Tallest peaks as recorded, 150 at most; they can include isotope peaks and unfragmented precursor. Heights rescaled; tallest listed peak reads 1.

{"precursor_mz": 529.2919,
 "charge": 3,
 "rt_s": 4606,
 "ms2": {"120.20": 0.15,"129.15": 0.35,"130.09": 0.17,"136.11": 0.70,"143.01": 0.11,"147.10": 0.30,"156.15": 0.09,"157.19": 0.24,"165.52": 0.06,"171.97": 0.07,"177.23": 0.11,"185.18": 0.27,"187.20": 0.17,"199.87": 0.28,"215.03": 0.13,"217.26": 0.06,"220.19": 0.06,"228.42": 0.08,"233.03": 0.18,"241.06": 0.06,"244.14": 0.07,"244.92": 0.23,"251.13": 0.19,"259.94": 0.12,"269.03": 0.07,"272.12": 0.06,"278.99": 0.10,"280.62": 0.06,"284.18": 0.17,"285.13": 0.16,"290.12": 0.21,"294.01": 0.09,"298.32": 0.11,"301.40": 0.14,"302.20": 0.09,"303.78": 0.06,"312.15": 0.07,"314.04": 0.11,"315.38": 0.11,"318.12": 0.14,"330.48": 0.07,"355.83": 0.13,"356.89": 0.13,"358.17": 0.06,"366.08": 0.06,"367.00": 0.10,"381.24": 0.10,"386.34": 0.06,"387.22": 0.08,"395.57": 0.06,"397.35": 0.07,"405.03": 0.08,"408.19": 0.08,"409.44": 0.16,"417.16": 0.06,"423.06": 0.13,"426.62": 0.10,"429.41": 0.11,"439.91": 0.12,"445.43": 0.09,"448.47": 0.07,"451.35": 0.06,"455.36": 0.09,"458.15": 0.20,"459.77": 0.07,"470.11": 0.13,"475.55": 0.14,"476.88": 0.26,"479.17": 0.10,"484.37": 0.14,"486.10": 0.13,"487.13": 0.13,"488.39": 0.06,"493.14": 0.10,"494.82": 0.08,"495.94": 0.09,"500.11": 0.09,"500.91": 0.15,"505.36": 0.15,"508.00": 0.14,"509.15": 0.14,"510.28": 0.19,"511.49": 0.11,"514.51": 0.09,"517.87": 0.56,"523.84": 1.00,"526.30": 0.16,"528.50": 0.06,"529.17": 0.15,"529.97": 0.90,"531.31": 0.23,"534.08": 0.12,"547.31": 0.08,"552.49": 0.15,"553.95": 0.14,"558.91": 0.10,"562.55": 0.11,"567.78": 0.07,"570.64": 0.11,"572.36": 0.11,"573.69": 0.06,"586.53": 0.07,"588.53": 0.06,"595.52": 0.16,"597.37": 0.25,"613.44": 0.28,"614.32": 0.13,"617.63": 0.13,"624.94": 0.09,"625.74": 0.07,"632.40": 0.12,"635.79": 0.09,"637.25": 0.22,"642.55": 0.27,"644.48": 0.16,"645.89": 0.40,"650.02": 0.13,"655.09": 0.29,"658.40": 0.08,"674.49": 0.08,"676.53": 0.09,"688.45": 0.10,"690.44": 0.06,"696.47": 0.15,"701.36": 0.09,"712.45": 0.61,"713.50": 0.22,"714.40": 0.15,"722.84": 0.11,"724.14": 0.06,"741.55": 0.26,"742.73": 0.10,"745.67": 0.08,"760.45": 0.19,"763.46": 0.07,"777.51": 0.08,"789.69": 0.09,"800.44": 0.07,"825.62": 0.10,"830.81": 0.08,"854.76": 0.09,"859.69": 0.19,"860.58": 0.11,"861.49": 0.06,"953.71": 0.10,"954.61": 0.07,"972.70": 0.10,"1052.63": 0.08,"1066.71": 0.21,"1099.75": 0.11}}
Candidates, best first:
- AGALSDVLFVSLEHK: 0.99
Elemental formula: C72H116N18O22
Share of listed intensity explained: 11%
Observed mass: 1584.854 Da
Stretches of unproven order: A1-G2, A3-V7, L8-F9, L12-E13
Peak annotations:
120.20	imm F
129.15	b2
147.10	y1
284.18	y2
526.30	y4
613.44	y5
712.45	y6
713.50	y6 iso1
972.70	y8

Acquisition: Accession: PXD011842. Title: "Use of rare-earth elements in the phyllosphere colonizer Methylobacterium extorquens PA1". The sample was taken from Methylorubrum extorquens PA1. Recorded for this sample: strain: PA1; material: bacterial cells; setting: in planta (Arabidopsis thaliana phyllosphere). Proteolysis: trypsin. Run on Orbitrap Fusion, fragmented with HCD. Fragment tolerance: 0.5 m/z.